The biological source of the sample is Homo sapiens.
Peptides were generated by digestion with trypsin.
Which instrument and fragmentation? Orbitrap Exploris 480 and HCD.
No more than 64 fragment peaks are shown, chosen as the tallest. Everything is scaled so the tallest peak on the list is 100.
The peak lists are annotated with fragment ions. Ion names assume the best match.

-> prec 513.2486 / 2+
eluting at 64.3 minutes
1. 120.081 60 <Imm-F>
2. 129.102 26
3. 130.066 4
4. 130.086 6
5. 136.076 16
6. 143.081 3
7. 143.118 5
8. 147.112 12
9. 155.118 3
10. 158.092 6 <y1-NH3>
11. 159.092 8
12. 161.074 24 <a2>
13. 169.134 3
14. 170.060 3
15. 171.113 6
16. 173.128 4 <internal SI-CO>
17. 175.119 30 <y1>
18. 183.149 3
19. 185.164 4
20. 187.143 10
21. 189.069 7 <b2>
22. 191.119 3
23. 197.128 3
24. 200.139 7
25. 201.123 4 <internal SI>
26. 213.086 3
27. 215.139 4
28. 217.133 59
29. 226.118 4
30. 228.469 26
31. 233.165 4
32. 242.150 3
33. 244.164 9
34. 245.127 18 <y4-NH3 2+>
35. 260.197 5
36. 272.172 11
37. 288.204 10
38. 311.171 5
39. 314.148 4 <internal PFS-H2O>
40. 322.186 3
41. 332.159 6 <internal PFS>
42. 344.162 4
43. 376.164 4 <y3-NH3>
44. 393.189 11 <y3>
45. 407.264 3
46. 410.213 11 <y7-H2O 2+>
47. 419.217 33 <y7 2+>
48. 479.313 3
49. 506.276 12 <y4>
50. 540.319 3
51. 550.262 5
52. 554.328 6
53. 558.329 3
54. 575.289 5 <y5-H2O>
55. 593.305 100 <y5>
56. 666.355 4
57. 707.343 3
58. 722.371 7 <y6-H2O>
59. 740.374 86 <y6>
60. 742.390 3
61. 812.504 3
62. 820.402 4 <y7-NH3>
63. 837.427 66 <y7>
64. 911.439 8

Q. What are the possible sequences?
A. GMPFSISMR
Estimated probability: 99%

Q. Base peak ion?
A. Peak at m/z 593.305, assigned y5: the last 5 residues (SISMR), charge 1+.

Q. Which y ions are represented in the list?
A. y1, y3, y4, y5, y6 and y7.